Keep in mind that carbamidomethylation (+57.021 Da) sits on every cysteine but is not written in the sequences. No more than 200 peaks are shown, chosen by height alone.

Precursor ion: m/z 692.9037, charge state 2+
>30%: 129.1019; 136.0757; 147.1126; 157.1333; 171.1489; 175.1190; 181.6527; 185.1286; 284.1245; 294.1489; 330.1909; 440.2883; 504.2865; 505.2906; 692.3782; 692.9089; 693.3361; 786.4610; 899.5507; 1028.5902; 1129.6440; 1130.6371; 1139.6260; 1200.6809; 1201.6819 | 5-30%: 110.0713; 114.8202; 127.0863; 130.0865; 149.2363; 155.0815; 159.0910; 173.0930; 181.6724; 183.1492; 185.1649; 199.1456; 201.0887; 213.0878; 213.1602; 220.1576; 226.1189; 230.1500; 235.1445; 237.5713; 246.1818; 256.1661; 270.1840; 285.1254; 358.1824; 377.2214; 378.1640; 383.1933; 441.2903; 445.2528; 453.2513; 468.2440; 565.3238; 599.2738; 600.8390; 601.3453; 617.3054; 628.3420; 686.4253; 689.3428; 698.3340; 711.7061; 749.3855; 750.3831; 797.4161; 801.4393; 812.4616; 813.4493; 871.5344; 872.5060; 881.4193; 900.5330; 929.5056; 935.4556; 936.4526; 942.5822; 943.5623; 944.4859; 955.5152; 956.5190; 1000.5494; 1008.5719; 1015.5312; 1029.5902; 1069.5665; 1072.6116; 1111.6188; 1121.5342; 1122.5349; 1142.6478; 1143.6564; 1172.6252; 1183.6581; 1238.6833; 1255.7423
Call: AIATEIGRPVMVK
Est. probability: 99%
PTMs: none
Chemical formula: C61H109N17O17S
Mass error: +1.5 ppm
Explained intensity: 34%
Bonds covered: 9 of 12
Neutral mass: 1383.793 Da
Residues the ladder does not order: A1-I2, G7-R8, P9-V10
Ion assignments:
m/z 157.13: a2
m/z 1200.68: y11
m/z 1129.64: y10
m/z 129.10: y1-H2O
m/z 185.13: b2
m/z 1201.68: y11 13C
m/z 786.46: y7
m/z 899.55: y8
m/z 1028.59: y9
m/z 147.11: y1
m/z 1139.63: b11
m/z 600.84: y11^2
m/z 246.18: y2
m/z 130.09: y1-NH3
m/z 256.17: b3
m/z 565.32: y10^2
m/z 1029.59: y9 13C
m/z 812.46: b8
m/z 1238.68: b12
m/z 1111.62: y10-H2O
m/z 601.35: y11^2 13C
m/z 1183.66: y11-NH3
m/z 377.22: y3
m/z 468.24: b5-H2O
m/z 1008.57: b10

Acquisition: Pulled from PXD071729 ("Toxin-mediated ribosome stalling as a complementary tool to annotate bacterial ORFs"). The sample analysed here came from Mycobacterium tuberculosis H37Rv. enzyme=trypsin. What were the spectra measured on? Orbitrap Eclipse.